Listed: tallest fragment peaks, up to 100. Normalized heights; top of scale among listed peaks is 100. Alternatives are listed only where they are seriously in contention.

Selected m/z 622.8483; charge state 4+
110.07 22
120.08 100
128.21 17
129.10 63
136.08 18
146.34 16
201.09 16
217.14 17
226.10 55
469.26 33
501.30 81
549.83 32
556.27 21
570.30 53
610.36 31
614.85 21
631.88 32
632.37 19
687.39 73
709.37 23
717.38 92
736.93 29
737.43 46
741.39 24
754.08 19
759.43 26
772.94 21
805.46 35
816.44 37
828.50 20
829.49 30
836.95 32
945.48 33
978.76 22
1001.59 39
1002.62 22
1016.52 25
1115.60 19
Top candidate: KIQRFLSQPFQVAEVFTGHAGK, probable
PTMs: none; Monoisotopic mass: 2487.3387 Da; Precursor error: +10.2 ppm; Intensity explained: 64%; Backbone bonds with an ion: 9 of 21; Precursor neutral mass: 2487.364 Da
Fragment ions: 469.26 is y(5); 570.30 is y(6); 717.38 is y(7); 816.44 is y(8); 945.48 is y(9); 1016.52 is y(10); 1115.60 is y(11); 1001.59 is b(8); 501.30 is b(8)^2; 549.83 is b(9)^2; 687.39 is b(11)^2; 736.93 is b(12)^2; 836.95 is b(14)^2; 129.10 is y(1)-18; 614.85 is b(10)-17^2; 201.09 is int AE; 110.07 is H immonium; 120.08 is F immonium; 737.43 is b(12)^2 M+1

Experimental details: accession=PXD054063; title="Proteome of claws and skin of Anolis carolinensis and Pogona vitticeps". Organisms in this study: Anolis carolinensis and Pogona vitticeps. Conditions of this sample: material: back skin. Enzyme used for proteolysis: trypsin. Fragmentation was carried out by HCD, with Orbitrap Exploris 480 as the instrument.